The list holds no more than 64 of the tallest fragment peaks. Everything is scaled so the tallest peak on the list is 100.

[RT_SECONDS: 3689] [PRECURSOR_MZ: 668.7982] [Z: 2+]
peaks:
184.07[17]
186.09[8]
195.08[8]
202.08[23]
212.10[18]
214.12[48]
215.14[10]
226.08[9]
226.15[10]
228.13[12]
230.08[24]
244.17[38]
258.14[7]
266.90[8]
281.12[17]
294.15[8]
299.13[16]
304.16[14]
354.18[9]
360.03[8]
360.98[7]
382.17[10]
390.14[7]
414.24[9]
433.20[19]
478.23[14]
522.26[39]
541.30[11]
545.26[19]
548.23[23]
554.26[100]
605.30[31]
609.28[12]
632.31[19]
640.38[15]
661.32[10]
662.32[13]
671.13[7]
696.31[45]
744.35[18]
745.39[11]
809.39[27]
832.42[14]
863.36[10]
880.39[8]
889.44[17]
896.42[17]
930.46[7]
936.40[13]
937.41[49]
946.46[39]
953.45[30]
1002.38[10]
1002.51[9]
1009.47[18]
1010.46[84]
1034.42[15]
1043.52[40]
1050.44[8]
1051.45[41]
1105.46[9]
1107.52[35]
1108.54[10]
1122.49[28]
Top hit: NDPGGSLSMSM(+15.99)PK (90%); alternatively NDPGGSLSM(+15.99)SMPK (10%)
The peaks do not settle the modification site.
Chemical formula: C53H89N15O21S2
Monoisotopic mass: 1335.5799 Da
Protein's organism: Chlorobaculum tepidum
Order not shown by the fragments: N1-D2, S10-M11, P12-K13
Identified fragments for the first candidate: a2+ (202.08); internal PGG (212.10); y2-H2O+ (226.15); b2+ (230.08); y2+ (244.17); internal GSL (258.14); a3+ (299.13); y4-CH4SO+ (414.24); y4+ (478.23); y11-CH4SO++ (522.26); y11-H2O++ (545.26); y11++ (554.26); y5+ (609.28); y6-CH4SO+ (632.31); y6+ (696.31); y7-CH4SO+ (745.39); y7+ (809.39); y8-CH4SO+ (832.42); y9-CH4SO+ (889.44); y8+ (896.42); y10-CH4SO+ (946.46); y9+ (953.45); y10+ (1010.46); y11-CH4SO+ (1043.52); y11+ (1107.52)

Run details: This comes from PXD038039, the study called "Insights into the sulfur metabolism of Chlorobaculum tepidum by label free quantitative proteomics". This sample is of Chlorobaculum tepidum TLS origin. Conditions of this sample: material: whole cell lysate; time: 40 hours post incubation. The protein sample was treated with trypsin for digestion. Fragmented using HCD.